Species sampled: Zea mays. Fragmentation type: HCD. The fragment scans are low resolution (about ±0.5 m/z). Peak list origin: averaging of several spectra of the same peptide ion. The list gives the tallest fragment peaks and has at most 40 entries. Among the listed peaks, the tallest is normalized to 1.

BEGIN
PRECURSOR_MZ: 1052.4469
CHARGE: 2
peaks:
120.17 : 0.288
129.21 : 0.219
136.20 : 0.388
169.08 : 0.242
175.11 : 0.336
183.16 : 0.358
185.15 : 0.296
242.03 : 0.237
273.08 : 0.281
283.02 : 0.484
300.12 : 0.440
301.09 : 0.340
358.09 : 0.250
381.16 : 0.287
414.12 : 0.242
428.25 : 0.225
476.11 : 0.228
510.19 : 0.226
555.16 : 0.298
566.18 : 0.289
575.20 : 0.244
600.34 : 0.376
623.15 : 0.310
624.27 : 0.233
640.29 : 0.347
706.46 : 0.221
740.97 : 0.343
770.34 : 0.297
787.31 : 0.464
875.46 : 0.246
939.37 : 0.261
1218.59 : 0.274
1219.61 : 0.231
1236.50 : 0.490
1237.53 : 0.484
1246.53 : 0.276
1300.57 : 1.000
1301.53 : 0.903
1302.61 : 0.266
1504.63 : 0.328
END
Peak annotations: y3 +M(ox)SK at 381.16, y4 +E at 510.19, y7 +NWE at 939.37, y10 +PTY at 1300.57, y12 +GF at 1504.63, b3 +NGQ at 300.12, b4 +N at 414.12, b5 +W at 600.34, y1-H2O at 129.21, b3-NH3 at 283.02, b6-NH3 at 640.29, b7-NH3 at 787.31, immonium F at 120.17, immonium Y at 136.20, y10 13C at 1301.53
Proposed peptide: NGQNWGFPTYNWEEM(ox)SK (high)
Modified residues: oxidation on M15 | Molecular formula: C94H126N24O30S | Intensity explained: 46% | Bonds covered: 7 of 16 | Order not fixed by the main ion series: N1-Q3, G6-F7, P8-Y10, N11-E13, M15-K17